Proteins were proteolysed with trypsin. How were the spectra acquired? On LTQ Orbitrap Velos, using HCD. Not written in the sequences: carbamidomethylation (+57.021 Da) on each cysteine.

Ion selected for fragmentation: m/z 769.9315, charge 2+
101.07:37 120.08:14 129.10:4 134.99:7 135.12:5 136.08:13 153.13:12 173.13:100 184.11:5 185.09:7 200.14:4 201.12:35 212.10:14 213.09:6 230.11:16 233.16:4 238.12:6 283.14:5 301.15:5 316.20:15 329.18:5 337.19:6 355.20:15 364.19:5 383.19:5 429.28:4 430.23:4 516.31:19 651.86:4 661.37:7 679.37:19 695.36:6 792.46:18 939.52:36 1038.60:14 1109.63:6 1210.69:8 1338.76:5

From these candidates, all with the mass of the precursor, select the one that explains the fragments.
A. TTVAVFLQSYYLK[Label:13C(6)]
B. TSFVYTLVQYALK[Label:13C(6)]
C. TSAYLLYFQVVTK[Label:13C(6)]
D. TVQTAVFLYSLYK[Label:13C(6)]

D, that is, TVQTAVFLYSLYK[Label:13C(6)]. The matched b and y ions number 3 for A, 1 for B, 1 for C and 14 for D.

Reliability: 99%
Fragment ions:
153.13 y1 +K[Label:13C(6)]
316.20 y2 +Y
429.28 y3 +L
516.31 y4 +S
679.37 y5 +Y
792.46 y6 +L
939.52 y7 +F
1038.60 y8 +V
1109.63 y9 +A
1210.69 y10 +T
1338.76 y11 +Q
201.12 b2 +TV
329.18 b3 +Q
430.23 b4 +T
135.12 y1-18
661.37 y5-18
173.13 a2
212.10 internal QT-18
230.11 internal QT
283.14 internal QTA-18
301.15 internal QTA
364.19 internal LYS
101.07 immonium Q
120.08 immonium F
136.08 immonium Y